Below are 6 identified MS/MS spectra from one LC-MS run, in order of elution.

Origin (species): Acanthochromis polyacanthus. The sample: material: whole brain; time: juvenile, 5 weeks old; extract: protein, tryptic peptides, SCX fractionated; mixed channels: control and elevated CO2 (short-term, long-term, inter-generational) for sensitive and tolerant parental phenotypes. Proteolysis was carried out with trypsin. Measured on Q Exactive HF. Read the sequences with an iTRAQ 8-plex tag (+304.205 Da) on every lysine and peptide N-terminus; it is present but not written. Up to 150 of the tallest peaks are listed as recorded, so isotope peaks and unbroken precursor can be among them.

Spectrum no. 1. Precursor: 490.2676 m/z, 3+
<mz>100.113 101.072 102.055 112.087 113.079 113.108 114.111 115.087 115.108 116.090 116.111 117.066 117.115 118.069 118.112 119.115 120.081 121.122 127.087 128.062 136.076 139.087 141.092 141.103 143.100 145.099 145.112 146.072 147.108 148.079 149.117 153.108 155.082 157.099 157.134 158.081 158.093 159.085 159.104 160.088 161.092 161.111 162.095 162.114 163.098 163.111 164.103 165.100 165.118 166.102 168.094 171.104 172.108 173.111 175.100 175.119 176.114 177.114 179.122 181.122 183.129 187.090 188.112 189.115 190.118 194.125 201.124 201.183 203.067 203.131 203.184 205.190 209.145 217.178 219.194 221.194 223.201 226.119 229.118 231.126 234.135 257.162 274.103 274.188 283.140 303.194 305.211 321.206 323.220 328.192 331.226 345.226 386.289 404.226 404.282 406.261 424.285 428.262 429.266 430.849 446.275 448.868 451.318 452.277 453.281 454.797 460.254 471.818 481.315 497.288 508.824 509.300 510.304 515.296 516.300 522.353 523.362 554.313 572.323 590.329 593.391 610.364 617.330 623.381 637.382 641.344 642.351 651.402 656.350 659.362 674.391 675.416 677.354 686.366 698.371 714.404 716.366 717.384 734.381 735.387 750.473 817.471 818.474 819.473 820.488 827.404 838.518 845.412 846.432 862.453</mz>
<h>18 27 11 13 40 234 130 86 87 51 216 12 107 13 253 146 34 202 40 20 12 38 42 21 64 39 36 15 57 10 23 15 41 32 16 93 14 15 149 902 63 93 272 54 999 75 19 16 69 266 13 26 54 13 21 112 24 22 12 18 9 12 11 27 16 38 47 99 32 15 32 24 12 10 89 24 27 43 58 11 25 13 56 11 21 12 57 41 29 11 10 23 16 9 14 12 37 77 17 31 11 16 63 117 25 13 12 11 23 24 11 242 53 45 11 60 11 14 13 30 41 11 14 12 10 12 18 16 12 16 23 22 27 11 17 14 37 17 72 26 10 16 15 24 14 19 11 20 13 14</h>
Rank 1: FGPQGSGSTAVR as its M+1 isotope, 0.99
Annotated peaks:
m/z 118.112: reporter
m/z 509.300: b2
m/z 113.108: reporter
m/z 116.111: reporter
m/z 121.122: reporter
m/z 119.115: reporter
m/z 114.111: reporter
m/z 452.277: b1
m/z 175.119: y1
m/z 117.115: reporter
m/z 115.108: reporter
m/z 428.262: y4-H2O
m/z 734.381: y8
m/z 510.304: b2 13C
m/z 515.296: y5-H2O
m/z 424.285: a1
m/z 716.366: y8-H2O
m/z 590.329: y6
m/z 677.354: y7
m/z 101.072: imm. Q
m/z 735.387: y8 13C
m/z 453.281: b1 13C
m/z 481.315: a2
m/z 345.226: y3
m/z 845.412: y9-NH3
m/z 717.384: b4-NH3
m/z 429.266: y4-H2O 13C
m/z 659.362: y7-H2O
m/z 862.453: y9
m/z 158.093: y1-NH3
m/z 257.162: y2-NH3
m/z 572.323: y6-H2O
m/z 112.087: imm. R-NH3
m/z 274.188: y2
m/z 516.300: y5-H2O 13C
m/z 446.275: y4

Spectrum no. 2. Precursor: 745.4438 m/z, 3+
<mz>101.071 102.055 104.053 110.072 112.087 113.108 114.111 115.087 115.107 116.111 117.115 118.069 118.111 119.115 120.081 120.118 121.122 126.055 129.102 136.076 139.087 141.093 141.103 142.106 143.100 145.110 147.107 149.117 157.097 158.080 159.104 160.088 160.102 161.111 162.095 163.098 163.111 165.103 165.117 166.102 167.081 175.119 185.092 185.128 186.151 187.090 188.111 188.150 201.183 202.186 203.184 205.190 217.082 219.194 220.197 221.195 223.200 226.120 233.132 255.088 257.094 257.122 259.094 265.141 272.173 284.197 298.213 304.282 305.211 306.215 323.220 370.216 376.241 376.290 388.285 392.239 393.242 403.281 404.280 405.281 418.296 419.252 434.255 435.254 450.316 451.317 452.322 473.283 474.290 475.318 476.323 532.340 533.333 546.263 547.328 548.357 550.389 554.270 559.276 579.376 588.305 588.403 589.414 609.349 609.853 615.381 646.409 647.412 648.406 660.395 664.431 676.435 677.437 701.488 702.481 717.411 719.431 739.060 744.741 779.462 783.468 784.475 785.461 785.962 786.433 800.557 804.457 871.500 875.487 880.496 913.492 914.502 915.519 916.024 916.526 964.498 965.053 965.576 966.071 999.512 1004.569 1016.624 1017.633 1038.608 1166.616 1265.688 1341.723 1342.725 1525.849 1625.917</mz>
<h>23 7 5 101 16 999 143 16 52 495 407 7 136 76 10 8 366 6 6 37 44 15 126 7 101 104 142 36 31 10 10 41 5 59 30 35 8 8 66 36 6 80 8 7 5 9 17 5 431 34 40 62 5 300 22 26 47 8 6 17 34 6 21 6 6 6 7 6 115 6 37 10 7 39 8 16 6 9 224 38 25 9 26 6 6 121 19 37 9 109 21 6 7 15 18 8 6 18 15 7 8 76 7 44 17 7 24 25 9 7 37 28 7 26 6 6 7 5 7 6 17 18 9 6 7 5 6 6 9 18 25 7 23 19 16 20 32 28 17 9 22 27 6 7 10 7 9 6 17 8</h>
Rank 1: VAIIVTDGRPQDNVK as its M+1 isotope, 0.99
Annotated peaks:
m/z 113.108: reporter
m/z 116.111: reporter
m/z 117.115: reporter
m/z 121.122: reporter
m/z 404.280: b1
m/z 114.111: reporter
m/z 118.111: reporter
m/z 451.317: y1
m/z 305.211: intact tag
m/z 475.318: b2
m/z 119.115: reporter
m/z 588.403: b3
m/z 115.107: reporter
m/z 609.349: y8^2+
m/z 376.290: a1
m/z 405.281: b1 13C
m/z 664.431: y3
m/z 1016.624: b7
m/z 701.488: b4
m/z 101.071: imm. Q
m/z 915.519: y14^2+
m/z 1004.569: y6
m/z 476.323: b2 13C
m/z 452.322: y1 13C
m/z 916.024: y14^2+ 13C
m/z 609.853: y8^2+ 13C
m/z 916.526: y14^2+ 13C2
m/z 112.087: imm. R-NH3
m/z 120.118: reporter
m/z 615.381: b9^2+
m/z 298.213: internal AII
m/z 550.389: y2
m/z 871.500: y13-NH3^2+
m/z 1017.633: b7 13C
m/z 306.215: intact tag 13C
m/z 779.462: y4
m/z 800.557: b5

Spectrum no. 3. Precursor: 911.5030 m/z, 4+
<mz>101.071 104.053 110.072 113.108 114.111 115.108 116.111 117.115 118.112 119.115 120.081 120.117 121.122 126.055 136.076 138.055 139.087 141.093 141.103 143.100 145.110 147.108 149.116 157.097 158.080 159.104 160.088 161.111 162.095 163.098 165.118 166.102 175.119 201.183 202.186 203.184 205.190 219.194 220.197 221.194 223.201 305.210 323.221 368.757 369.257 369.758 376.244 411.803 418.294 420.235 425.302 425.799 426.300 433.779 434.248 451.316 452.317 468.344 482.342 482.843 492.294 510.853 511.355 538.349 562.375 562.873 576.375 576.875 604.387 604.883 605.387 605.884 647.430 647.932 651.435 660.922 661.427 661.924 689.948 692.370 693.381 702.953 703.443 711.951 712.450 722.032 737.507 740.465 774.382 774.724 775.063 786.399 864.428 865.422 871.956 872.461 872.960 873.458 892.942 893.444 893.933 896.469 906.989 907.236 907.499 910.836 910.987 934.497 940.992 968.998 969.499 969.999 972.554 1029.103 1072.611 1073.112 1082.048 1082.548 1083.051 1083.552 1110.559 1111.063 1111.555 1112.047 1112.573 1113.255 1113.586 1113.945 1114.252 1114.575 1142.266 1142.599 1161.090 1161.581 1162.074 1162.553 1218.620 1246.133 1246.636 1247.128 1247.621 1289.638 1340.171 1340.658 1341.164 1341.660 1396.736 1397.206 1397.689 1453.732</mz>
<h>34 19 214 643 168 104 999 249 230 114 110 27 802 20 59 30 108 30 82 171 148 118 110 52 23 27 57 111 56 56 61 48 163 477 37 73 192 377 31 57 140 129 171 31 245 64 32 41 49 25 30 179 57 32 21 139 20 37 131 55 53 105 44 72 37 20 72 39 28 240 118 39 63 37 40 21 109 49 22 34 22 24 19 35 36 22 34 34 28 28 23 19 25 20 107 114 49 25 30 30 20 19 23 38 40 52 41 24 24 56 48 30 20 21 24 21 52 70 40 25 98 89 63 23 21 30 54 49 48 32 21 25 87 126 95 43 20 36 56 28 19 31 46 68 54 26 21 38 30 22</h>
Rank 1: KILGMGITGPEGHPLSRPEELEAEAVFR as its M+1 isotope, 0.99
Annotated peaks:
m/z 116.111: reporter
m/z 121.122: reporter
m/z 113.108: reporter
m/z 117.115: reporter
m/z 369.257: b1^2+
m/z 604.883: b6^2+
m/z 118.112: reporter
m/z 110.072: imm. H
m/z 425.799: b2^2+
m/z 114.111: reporter
m/z 175.119: y1
m/z 482.342: b3^2+
m/z 305.210: intact tag
m/z 605.387: b6^2+ 13C
m/z 119.115: reporter
m/z 872.461: y15^2+ 13C
m/z 661.427: b7^2+
m/z 871.956: y15^2+
m/z 510.853: b4^2+
m/z 115.108: reporter
m/z 1110.559: y20^2+
m/z 1111.063: y20^2+ 13C
m/z 1161.090: y21^2+
m/z 576.375: b5^2+
m/z 1082.548: y19^2+ 13C
m/z 369.758: b1^2+ 13C
m/z 1111.555: y20^2+ 13C2
m/z 426.300: b2^2+ 13C
m/z 968.998: y17^2+
m/z 1246.636: y23^2+ 13C
m/z 482.843: b3^2+ 13C
m/z 492.294: y4
m/z 1082.048: y19^2+
m/z 872.960: y15^2+ 13C2
m/z 661.924: b7^2+ 13C
m/z 969.499: y17^2+ 13C
m/z 1340.171: y25^2+
m/z 511.355: b4^2+ 13C
m/z 1083.051: y19^2+ 13C2
m/z 605.884: b6^2+ 13C2
m/z 576.875: b5^2+ 13C
m/z 907.236: precursor-NH3^4+ 13C
m/z 712.450: b8^2+ 13C
m/z 1246.133: y23^2+
m/z 711.951: b8^2+
m/z 692.370: y6
m/z 740.465: b9^2+
m/z 737.507: b1
m/z 1289.638: y11
m/z 969.999: y17^2+ 13C2
m/z 774.382: y21^3+
m/z 1247.128: y23^2+ 13C2
m/z 120.117: reporter
m/z 873.458: y15^2+ 13C3
m/z 1083.552: y19^2+ 13C3
m/z 934.497: y8
m/z 702.953: b8-H2O^2+
m/z 1112.047: y20^2+ 13C3
m/z 906.989: precursor-NH3^4+
m/z 104.053: imm. M
m/z 703.443: b8-NH3^2+
m/z 1247.621: y23^2+ 13C3

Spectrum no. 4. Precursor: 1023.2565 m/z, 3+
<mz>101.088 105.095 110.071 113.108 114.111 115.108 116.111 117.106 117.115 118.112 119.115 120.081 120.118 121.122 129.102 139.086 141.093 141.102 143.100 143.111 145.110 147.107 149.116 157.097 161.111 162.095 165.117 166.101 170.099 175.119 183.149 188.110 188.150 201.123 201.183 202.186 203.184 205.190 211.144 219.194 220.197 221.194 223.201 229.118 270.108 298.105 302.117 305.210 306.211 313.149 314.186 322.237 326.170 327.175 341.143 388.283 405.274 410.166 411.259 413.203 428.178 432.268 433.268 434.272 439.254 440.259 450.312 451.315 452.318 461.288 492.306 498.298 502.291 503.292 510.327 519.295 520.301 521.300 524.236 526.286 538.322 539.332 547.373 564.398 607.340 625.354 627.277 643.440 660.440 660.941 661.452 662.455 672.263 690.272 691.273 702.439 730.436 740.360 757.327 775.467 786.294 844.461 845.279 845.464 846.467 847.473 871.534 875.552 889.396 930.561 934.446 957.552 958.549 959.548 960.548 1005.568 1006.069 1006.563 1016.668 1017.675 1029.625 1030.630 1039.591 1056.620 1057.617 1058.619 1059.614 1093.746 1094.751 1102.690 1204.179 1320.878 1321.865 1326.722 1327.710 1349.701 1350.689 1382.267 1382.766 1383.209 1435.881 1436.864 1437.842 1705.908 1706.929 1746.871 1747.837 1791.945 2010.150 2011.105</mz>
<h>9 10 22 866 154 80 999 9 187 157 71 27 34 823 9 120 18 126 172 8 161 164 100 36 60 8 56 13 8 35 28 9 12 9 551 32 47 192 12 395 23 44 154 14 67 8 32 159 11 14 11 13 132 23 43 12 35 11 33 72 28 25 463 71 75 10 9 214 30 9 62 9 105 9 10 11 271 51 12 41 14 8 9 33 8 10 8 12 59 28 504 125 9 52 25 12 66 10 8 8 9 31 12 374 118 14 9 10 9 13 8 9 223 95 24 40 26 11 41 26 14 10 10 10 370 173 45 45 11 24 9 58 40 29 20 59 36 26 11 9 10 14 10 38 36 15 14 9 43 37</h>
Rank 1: QSPIDIVPGDASFDGGLKPLK as its M+1 isotope, 0.99
Annotated peaks:
m/z 116.111: reporter
m/z 113.108: reporter
m/z 121.122: reporter
m/z 661.452: y3
m/z 433.268: b1
m/z 845.464: b5
m/z 1057.617: b7
m/z 520.301: b2
m/z 958.549: b6
m/z 451.315: y1
m/z 117.115: reporter
m/z 1058.619: b7 13C
m/z 305.210: intact tag
m/z 118.112: reporter
m/z 114.111: reporter
m/z 326.170: internal PID
m/z 662.455: y3 13C
m/z 846.467: b5 13C
m/z 502.291: b2-H2O
m/z 959.548: b6 13C
m/z 115.108: reporter
m/z 439.254: internal PIDI
m/z 413.203: internal SPID
m/z 119.115: reporter
m/z 434.272: b1 13C
m/z 270.108: internal PGD
m/z 730.436: b4
m/z 492.306: a2
m/z 1320.878: y7
m/z 521.300: b2 13C
m/z 1093.746: y4
m/z 1059.614: b7 13C2
m/z 2010.150: y14
m/z 341.143: internal PGDA
m/z 1005.568: y14^2+
m/z 405.274: a1
m/z 120.118: reporter
m/z 564.398: y2
m/z 452.318: y1 13C
m/z 1326.722: b10
m/z 183.149: internal PI-CO
m/z 428.178: internal PGDAS
m/z 1006.069: y14^2+ 13C
m/z 960.548: b6 13C2
m/z 327.175: internal PID 13C
m/z 1746.871: b14
m/z 1029.625: a7
m/z 538.322: internal PIDIV
m/z 847.473: b5 13C2
m/z 229.118: internal ID
m/z 702.439: a4
m/z 211.144: internal PI
m/z 643.440: y3-H2O
m/z 1094.751: y4 13C
m/z 306.211: intact tag 13C
m/z 1006.563: y14^2+ 13C2
m/z 1435.881: y8
m/z 1039.591: b7-H2O
m/z 1030.630: a7 13C
m/z 440.259: internal PIDI 13C
m/z 503.292: b2-H2O 13C
m/z 117.106: reporter
m/z 547.373: y4^2+
m/z 201.123: internal ID-CO

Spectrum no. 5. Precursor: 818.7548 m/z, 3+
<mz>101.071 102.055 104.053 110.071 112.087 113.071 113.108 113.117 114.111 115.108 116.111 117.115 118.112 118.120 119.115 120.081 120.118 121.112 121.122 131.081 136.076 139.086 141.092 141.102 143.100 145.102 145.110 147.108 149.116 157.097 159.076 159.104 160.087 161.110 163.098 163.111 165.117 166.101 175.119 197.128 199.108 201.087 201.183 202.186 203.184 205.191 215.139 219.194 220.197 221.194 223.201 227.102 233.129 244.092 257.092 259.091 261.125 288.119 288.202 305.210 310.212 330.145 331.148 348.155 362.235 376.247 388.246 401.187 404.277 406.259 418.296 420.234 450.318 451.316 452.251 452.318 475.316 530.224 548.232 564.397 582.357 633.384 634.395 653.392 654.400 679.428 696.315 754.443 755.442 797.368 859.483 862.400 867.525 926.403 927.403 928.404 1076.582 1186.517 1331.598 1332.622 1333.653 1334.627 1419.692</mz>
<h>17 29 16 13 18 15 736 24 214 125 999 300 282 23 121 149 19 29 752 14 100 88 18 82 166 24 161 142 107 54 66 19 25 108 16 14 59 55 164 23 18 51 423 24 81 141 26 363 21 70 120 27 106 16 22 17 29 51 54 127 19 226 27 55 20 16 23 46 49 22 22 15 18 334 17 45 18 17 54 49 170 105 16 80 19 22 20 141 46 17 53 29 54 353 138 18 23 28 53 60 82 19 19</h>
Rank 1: M(+15.99)EDTEPYSAELLTAMK as its M+1 isotope, 0.99
Annotated peaks:
m/z 116.111: reporter
m/z 121.122: reporter
m/z 113.108: reporter
m/z 926.403: b5
m/z 451.316: y1
m/z 117.115: reporter
m/z 118.112: reporter
m/z 330.145: internal PYS-H2O
m/z 114.111: reporter
m/z 582.357: y2
m/z 754.443: y4
m/z 927.403: b5 13C
m/z 305.210: intact tag
m/z 115.108: reporter
m/z 119.115: reporter
m/z 136.076: imm. Y
m/z 653.392: y3
m/z 348.155: internal PYS
m/z 548.232: internal PYSAE
m/z 867.525: y5
m/z 288.119: internal SAE
m/z 755.442: y4 13C
m/z 452.318: y1 13C
m/z 121.112: reporter
m/z 102.055: imm. E
m/z 1186.517: b7
m/z 331.148: internal PYS-H2O 13C
m/z 113.117: reporter
m/z 118.120: reporter
m/z 696.315: b3
m/z 120.118: reporter
m/z 654.400: y3 13C
m/z 928.404: b5 13C2
m/z 452.251: b1
m/z 797.368: b4
m/z 104.053: imm. M

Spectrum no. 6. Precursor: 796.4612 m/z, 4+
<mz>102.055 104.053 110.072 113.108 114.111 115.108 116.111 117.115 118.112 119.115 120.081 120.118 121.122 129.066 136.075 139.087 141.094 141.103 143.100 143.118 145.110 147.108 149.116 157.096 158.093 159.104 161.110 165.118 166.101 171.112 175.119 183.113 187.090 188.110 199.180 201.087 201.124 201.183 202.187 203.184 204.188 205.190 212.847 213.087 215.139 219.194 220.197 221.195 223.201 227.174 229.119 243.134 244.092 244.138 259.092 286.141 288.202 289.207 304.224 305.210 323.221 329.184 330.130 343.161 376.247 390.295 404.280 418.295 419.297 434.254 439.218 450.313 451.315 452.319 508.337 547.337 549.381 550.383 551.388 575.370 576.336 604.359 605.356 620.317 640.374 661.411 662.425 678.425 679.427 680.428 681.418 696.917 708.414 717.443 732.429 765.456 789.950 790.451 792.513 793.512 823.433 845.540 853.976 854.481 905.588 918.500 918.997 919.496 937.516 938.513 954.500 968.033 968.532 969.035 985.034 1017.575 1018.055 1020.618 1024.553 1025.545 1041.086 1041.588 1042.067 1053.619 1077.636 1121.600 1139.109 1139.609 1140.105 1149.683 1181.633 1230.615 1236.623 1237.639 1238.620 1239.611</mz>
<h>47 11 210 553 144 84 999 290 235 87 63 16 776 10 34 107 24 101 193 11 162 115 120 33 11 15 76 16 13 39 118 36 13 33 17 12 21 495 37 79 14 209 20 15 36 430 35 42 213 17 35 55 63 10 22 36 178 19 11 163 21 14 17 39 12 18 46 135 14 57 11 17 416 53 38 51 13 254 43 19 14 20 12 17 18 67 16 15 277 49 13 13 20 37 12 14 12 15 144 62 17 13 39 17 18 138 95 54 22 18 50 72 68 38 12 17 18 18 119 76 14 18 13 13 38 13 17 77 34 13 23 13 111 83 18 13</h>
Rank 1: EGEKVQINAEEVVAGDLIEVK as its M+1 isotope, 0.99
Annotated peaks:
m/z 116.111: reporter
m/z 121.122: reporter
m/z 113.108: reporter
m/z 451.315: y1
m/z 117.115: reporter
m/z 679.427: y3
m/z 550.383: y2
m/z 118.112: reporter
m/z 305.210: intact tag
m/z 792.513: y4
m/z 114.111: reporter
m/z 918.500: b11^2+
m/z 918.997: b11^2+ 13C
m/z 119.115: reporter
m/z 115.108: reporter
m/z 1139.609: b16^2+ 13C
m/z 968.033: b12^2+
m/z 968.532: b12^2+ 13C
m/z 661.411: y3-H2O
m/z 244.092: internal AGD
m/z 793.512: y4 13C
m/z 434.254: b1
m/z 919.496: b11^2+ 13C2
m/z 452.319: y1 13C
m/z 680.428: y3 13C
m/z 102.055: imm. E
m/z 551.388: y2 13C
m/z 853.976: b10^2+
m/z 343.161: internal VAGD
m/z 969.035: b12^2+ 13C2
m/z 1077.636: y7
m/z 286.141: internal GDL
m/z 1140.105: b16^2+ 13C2
m/z 1020.618: y6
m/z 905.588: y5
m/z 640.374: b6^2+
m/z 1017.575: b13^2+
m/z 854.481: b10^2+ 13C
m/z 1139.109: b16^2+
m/z 620.317: b3
m/z 330.130: internal AEE
m/z 120.118: reporter
m/z 696.917: b7^2+